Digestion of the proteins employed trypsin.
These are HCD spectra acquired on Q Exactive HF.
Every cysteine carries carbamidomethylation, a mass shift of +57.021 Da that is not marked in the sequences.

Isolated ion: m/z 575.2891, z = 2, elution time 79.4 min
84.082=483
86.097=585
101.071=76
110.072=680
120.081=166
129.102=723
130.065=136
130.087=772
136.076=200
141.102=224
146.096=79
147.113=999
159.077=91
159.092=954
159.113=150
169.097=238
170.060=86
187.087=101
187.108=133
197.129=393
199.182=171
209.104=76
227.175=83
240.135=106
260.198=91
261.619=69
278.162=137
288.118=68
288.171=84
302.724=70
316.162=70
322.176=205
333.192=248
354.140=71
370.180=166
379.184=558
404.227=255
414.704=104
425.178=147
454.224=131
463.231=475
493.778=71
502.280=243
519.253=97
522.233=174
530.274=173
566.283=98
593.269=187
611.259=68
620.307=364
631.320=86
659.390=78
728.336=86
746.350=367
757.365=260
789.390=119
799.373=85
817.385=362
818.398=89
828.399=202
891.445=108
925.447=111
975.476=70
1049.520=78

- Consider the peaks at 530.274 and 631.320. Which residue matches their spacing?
  Gap: 101.046 | Match: threonine (T) | Residue mass: 101.048

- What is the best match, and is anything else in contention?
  {"[Gln->pyro-Glu]-QLPAHTDAWK": "99%"}

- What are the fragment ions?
  84.082 [imm K-17], 86.097 [imm L/I], 101.071 [imm Q], 110.072 [imm H], 129.102 [y1-18], 130.087 [y1-17], 141.102 [int(PA-28)], 147.113 [y1], 159.092 [imm W], 169.097 [int(PA)], 197.129 [a2], 209.104 [int(AH)], 288.118 [int(TDA)], 316.162 [b6^2+], 322.176 [b3], 333.192 [y2], 354.140 [int(HTD)], 370.180 [y6-18^2+], 379.184 [y6^2+], 404.227 [y3], 414.704 [y7^2+], 425.178 [int(AHTD)], 454.224 [y8-18^2+], 463.231 [y8^2+], 502.280 [a5], 519.253 [y4], 522.233 [int(PAHTD)], 530.274 [b5], 566.283 [prec-18^2+], 593.269 [int(PAHTDA)], 620.307 [y5], 631.320 [b6], 728.336 [b7-18], 746.350 [b7], 757.365 [y6], 789.390 [a8], 799.373 [b8-18], 817.385 [b8], 828.399 [y7], 925.447 [y8]